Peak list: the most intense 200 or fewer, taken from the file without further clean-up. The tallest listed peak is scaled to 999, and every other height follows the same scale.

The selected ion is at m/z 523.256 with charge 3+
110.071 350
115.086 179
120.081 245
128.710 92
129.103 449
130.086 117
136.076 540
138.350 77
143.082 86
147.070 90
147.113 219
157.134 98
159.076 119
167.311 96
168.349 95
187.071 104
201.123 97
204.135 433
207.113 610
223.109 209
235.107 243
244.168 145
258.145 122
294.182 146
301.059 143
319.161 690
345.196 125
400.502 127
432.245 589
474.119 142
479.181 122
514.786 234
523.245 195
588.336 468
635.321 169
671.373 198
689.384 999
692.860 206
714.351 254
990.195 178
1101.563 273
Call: AYEDAETVTGVIN[+0.9840]GK, probability 99%
PTMs: deamidation on N13; Calculated mass: 1566.7413 Da; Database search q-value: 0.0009; Measured neutral mass: 1566.746 Da; Order not shown by the fragments: A1-Y2, E3-D4, A5-V8, G10-V11
Interpreted peaks:
| m/z | ion |
|---|---|
| 147.11 | y1 |
| 204.14 | y2 |
| 319.16 | y3 |
| 432.25 | y4 |
| 588.34 | y6 |
| 689.38 | y7 |
| 345.20 | y7^2 |
| 235.11 | b2 |
| 479.18 | b4 |
| 129.10 | y1-18 |
| 130.09 | y1-17 |
| 671.37 | y7-18 |
| 207.11 | a2 |
| 159.08 | internal TG |
| 187.07 | internal DA |
| 201.12 | internal TV |
| 258.15 | internal VTG |
| 136.08 | Y immonium |

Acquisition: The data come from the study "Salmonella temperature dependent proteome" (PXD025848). The sample was prepared from Salmonella enterica subsp. enterica serovar Typhimurium str. 14028S. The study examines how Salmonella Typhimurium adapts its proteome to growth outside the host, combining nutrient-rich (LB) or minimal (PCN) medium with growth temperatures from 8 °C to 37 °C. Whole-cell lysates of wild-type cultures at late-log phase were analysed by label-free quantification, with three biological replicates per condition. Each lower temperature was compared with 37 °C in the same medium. Recorded for this sample: strain: 14028s (NCTC 12023); genotype: wild type; material: whole cell lysate; treatment: growth temperature 20 °C; medium: LB medium. The protein sample was treated with trypsin for digestion. Mass spectrometer used: Q Exactive.